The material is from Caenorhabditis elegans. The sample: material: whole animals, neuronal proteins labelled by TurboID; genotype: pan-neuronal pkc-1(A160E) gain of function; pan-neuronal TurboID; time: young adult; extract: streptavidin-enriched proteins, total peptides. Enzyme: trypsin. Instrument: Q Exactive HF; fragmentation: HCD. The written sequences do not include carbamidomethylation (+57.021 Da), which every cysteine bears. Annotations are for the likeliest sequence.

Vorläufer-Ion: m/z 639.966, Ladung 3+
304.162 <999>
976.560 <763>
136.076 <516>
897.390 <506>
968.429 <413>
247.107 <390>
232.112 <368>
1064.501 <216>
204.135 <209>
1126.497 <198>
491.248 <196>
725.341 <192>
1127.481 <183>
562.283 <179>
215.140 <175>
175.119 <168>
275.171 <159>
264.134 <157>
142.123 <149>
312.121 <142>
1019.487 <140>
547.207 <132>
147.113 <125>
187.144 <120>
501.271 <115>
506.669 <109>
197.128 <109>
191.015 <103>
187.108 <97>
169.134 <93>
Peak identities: y1+ +K 147.113; y2+ +G 204.135; y3+ +A 275.171; y5+ +SE 491.248; y6+ +A 562.283; y7+ +Y 725.341; y9+ +GD 897.390; y10+ +A 968.429; y12+ +SA 1126.497; y2-NH3+ 187.108; b5-H2O+ 547.207; a2+ 264.134; Imm-Y 136.076
Call: QYASDKVSAAGDYASEAGK (99%)
PTMs: none
Molecular formula: C81H124N22O32
Matched intensity: 42%
Protein match: Plant Late Embryo Abundant (LEA) related (lea-1, H2FLL1)
Measured neutral mass: 1916.876 Da